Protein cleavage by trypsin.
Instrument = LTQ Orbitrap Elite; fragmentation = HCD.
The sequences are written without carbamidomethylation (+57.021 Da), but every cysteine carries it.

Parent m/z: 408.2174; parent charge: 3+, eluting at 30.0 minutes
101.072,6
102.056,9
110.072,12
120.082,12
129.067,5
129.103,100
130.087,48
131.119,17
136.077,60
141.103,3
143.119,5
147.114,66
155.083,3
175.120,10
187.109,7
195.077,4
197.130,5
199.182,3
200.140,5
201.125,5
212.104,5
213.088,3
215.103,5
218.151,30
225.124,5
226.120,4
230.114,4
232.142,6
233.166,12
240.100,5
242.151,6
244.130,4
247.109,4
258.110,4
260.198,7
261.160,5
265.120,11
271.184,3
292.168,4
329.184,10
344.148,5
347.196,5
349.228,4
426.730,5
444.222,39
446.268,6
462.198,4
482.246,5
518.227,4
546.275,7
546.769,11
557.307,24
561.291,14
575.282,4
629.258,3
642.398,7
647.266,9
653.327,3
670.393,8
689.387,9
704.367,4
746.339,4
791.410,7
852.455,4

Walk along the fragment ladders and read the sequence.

For precursor m/z 408.2174 and charge 3+: neutral mass 1221.630 Da.

y ladder, starting at 19.018 for water plus a proton, read from the C-terminus:
y1 147.114: +128.096 = K
y2 218.151: +71.037 = A
y3 347.196: +129.045 = E
y4 446.268: +99.072 = V
y5 561.291: +115.023 = D
y6 689.387: +128.096 = K
y7 852.455: +163.068 = Y
Final y -> MH+: 370.18 = a gap (residues unknown)

Sequence with mass gaps: {370.18}YKDVEAK.

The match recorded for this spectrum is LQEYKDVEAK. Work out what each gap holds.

Gap 370.18 -> LQE (370.185)
Peptide mass: 1221.624 Da (calculated).

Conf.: 0.99
Interpreted peaks: [(101.072, "Q immonium"), (102.056, "E immonium"), (129.103, "y1-18"), (130.087, "y1-17"), (136.077, "Y immonium"), (147.114, "y1"), (187.109, "int DV-28"), (200.140, "y2-18"), (201.125, "y2-17"), (215.103, "int DV"), (218.151, "y2"), (225.124, "b2-17"), (230.114, "int QE-28"), (240.100, "int QE-18"), (242.151, "b2"), (244.130, "int KD"), (258.110, "int QE"), (292.168, "int YK"), (329.184, "y3-18"), (344.148, "int DVE"), (347.196, "y3"), (426.730, "y7^2"), (446.268, "y4"), (482.246, "y8-18^2"), (546.275, "y9-18^2"), (546.769, "y9-17^2"), (561.291, "y5"), (689.387, "y6"), (852.455, "y7")]